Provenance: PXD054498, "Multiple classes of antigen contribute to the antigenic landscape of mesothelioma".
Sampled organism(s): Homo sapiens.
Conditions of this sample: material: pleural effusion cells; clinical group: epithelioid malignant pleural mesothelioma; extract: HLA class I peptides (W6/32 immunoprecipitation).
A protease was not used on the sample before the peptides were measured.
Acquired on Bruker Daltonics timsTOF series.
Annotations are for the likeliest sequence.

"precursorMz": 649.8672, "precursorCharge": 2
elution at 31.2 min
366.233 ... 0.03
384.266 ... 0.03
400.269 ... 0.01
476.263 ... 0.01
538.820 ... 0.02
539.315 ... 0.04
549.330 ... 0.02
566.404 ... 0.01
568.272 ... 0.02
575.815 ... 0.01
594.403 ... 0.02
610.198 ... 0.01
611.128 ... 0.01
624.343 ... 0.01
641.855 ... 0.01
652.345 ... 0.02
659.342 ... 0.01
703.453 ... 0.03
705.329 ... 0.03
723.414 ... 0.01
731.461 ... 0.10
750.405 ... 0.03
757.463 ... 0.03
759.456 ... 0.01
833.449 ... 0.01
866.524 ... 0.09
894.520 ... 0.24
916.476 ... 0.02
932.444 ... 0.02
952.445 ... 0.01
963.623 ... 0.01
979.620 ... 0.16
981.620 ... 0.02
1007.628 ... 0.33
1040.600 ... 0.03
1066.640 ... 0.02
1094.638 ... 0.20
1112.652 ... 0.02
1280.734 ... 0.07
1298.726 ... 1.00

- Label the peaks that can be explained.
  568.272 y4; 705.329 y5 +H; 384.266 b3 +RVK; 594.403 b5 +PL; 731.461 b6 +H; 366.233 b6^2; 894.520 b7 +Y; 1094.638 b9 +IS; 538.820 b9-18^2; 566.404 a5; 866.524 a7; 1066.640 a9; 1298.726 precursor; 624.343 int PLHYI

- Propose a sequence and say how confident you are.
  RVKPLHYISW
Probability correct: 99%

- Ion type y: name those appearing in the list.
  y4 and y5.

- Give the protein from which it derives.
  Nardilysin (NRDC, O43847), residues 454 to 463.